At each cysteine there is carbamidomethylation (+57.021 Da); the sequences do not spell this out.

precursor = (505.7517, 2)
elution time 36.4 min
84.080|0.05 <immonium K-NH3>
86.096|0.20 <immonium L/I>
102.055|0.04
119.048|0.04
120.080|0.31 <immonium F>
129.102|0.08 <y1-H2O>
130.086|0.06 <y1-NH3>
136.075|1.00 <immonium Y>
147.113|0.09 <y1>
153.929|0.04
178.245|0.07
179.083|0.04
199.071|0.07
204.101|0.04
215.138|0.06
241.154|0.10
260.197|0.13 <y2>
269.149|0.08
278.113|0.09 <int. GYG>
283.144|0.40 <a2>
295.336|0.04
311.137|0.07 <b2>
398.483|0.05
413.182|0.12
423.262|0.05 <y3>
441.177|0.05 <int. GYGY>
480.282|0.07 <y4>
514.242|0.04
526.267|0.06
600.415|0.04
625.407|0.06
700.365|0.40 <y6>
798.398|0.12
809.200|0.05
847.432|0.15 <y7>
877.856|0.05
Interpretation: YFGYGYIK
Match probability: 0.99
Other contenders: -
PTMs: none
Formula: C52H67N9O12
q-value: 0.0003

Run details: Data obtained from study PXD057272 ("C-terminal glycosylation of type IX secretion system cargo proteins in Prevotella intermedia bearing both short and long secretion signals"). Sample from Prevotella intermedia ATCC 25611 = DSM 20706. Recorded for this sample: strain: ATCC 25611; medium: brain-heart infusion and tryptic soy broth with hemin, vitamin K and cysteine; time: 24 h growth. Digestion protease: trypsin. Instrument | Orbitrap Fusion Lumos.